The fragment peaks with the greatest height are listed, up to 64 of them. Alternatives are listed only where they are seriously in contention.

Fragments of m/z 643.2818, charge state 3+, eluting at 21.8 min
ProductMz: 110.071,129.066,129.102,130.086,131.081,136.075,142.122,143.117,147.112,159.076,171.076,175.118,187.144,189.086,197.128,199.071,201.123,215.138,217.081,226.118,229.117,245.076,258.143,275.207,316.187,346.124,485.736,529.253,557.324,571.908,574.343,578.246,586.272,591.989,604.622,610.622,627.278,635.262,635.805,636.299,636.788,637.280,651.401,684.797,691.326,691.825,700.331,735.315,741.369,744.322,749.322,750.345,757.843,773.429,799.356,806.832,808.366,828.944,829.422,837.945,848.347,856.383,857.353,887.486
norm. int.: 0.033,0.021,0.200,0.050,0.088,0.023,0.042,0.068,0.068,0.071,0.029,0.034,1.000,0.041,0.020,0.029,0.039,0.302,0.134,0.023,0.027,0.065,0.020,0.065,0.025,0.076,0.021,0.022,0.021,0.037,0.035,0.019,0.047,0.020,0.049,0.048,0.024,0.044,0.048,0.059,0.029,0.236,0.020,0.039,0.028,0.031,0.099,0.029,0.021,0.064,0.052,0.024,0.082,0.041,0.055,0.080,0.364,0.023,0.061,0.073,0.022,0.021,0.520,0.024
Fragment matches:
- 129.102: y1-H2O
- 130.086: y1-NH3
- 147.112: y1
- 187.144: a2
- 189.086: internal TD-CO
- 197.128: b2-H2O
- 199.071: internal TD-H2O
- 201.123: internal EV-CO
- 215.138: b2
- 217.081: internal TD
- 229.117: internal EV
- 245.076: internal DE
- 316.187: b3
- 346.124: internal TDE
- 485.736: y8-H2O++
- 529.253: y9-H3PO4++
- 571.908: y14+++
- 574.343: y4
- 578.246: y9++
- 586.272: y10-H3PO4++
- 610.622: parent-H3PO4+++
- 635.262: y10++
- 635.805: y11-H3PO4++
- 637.280: parent-H2O+++
- 684.797: y11++
- 700.331: y12-H3PO4++
- 749.322: y12++
- 757.843: y13-H3PO4++
- 806.832: y13++
- 808.366: y14-H3PO4++
- 848.347: y14-H2O++
- 857.353: y14++
Best hit: TLTDEVNS[+79.9663]PDSDRRDK, tentative or TLTDEVNSPDS[+79.9663]DRRDK, tentative
From protein: SWI/SNF complex subunit SMARCC2 (SMARCC2, Q8TAQ2)
Location: 276-291

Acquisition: The sample was obtained from Homo sapiens. Sample details: strain: Expi293F; material: purified recombinant PBAF complex bound to acetylated nucleosome; treatment: DSS cross-linking with ADP-BeF3. Proteolysis: trypsin. Acquisition: HCD on Q Exactive.